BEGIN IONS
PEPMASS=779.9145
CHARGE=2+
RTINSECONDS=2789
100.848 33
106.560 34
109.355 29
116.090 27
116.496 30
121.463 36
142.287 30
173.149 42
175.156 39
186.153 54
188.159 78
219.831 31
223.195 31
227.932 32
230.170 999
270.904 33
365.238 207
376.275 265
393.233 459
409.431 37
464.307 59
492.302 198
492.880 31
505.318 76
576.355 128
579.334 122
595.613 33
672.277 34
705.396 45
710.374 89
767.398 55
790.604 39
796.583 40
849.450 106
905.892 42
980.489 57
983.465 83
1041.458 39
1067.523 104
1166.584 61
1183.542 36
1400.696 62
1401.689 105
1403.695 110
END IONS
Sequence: (+229.16)-YVSMGSEAEK(+229.16) [0.99]
Modified residues: a TMT 6/10/11-plex tag on the N-terminus and a TMT 6/10/11-plex tag on K10; Molecular formula: C62[13C]8H113N13[15N]2O22S; Monoisotopic mass: 1557.8114 Da; Precursor mass error: +1.9 ppm; Intensity explained: 74%; Species: Oryctolagus cuniculus
Fragment ions: 230.170 -> tag ion, 365.238 -> a1, 376.275 -> y1, 393.233 -> b1, 464.307 -> a2, 492.302 -> b2, 505.318 -> y2, 576.355 -> y3, 579.334 -> b3, 705.396 -> y4, 710.374 -> b4, 767.398 -> b5, 849.450 -> y6, 980.489 -> y7, 983.465 -> b7, 1067.523 -> y8, 1166.584 -> y9, 1183.542 -> b9

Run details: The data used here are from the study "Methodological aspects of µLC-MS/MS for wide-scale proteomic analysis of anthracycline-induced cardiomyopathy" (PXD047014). The analysed material came from Oryctolagus cuniculus. Sample conditions: strain: New Zealand White; material: left ventricular myocardium; tmt channels: daunorubicin-treated and saline control, 3 animals each. enzyme=trypsin. Instrument used: Q Exactive. Fragmentation used: HCD.